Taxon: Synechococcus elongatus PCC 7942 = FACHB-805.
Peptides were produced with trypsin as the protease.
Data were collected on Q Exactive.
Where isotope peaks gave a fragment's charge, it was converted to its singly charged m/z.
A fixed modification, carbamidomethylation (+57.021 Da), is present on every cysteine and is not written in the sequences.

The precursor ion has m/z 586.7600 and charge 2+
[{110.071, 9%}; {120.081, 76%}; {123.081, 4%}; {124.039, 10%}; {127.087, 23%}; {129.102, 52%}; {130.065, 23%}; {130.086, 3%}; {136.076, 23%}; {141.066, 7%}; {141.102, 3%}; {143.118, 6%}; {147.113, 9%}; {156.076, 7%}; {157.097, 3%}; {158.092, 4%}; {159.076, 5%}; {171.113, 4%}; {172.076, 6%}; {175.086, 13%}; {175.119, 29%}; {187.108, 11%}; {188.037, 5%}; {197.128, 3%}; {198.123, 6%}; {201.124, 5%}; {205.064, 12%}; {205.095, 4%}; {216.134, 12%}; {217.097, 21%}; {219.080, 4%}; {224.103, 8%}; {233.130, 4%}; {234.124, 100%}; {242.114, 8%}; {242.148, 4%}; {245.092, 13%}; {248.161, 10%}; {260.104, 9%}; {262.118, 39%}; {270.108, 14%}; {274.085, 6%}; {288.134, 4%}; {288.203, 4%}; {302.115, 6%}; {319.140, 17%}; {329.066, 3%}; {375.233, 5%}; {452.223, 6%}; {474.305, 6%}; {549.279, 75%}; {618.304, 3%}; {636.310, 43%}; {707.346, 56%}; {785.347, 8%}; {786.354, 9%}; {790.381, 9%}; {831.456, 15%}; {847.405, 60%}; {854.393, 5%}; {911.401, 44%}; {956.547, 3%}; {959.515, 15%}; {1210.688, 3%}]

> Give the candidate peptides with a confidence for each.
1. NFGM(ox)ASPGGYR [99%]

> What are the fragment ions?
120.081 is Imm-F; 136.076 is Imm-Y; 141.066 is internal AS-H2O; 158.092 is y1-NH3; 159.076 is internal AS; 175.119 is y1; 205.064 is internal GM(ox); 205.095 is internal FG; 219.080 is internal M(ox)A; 224.103 is internal SPG-H2O; 234.124 is a2; 242.114 is internal SPG; 245.092 is b2-NH3; 262.118 is b2; 302.115 is b3-NH3; 319.140 is b3; 452.223 is y4; 549.279 is y5; 618.304 is y6-H2O; 636.310 is y6; 707.346 is y7; 790.381 is y8-CH4SO; 847.405 is y9-CH4SO; 854.393 is y8; 911.401 is y9

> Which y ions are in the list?
y1, y4, y5, y6, y7, y8 and y9.

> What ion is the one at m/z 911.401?
It is y9 at m/z 911.401: the last 9 residues (GMASPGGYR), charge 1+.

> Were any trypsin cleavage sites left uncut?
It has none.

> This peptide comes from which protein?
Acetyl-coenzyme A carboxylase carboxyl transferase subunit alpha (accA, Q54766), residues 134 to 144.